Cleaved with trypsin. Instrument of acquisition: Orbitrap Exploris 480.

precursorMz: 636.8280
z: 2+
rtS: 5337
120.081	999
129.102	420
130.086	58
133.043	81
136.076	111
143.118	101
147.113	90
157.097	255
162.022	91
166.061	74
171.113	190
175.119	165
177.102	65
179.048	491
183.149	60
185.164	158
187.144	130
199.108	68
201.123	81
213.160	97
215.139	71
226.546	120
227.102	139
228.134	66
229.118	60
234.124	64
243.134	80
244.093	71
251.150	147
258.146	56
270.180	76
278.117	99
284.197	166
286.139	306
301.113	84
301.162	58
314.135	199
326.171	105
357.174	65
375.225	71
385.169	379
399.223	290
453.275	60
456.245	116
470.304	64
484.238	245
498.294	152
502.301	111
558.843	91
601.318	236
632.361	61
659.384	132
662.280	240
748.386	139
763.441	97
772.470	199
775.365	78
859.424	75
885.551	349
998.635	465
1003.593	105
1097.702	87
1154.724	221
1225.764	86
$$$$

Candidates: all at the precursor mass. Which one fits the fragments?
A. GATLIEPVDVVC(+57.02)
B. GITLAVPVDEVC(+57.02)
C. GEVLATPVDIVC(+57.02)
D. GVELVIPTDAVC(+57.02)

D
b and y ion matches: 2 for A, 3 for B, 4 for C and 8 for D.

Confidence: near certain, 99%
Peak annotations:
ion	m/z
y1	179.048
y2	278.117
y6	662.280
y7	775.365
b2	157.097
b3	286.139
b4	399.223
b5	498.294
a2	129.102
a3	258.146
internal PTD	314.135
internal PTDA	385.169
internal PTDAV	484.238
imm(C(cam))	133.043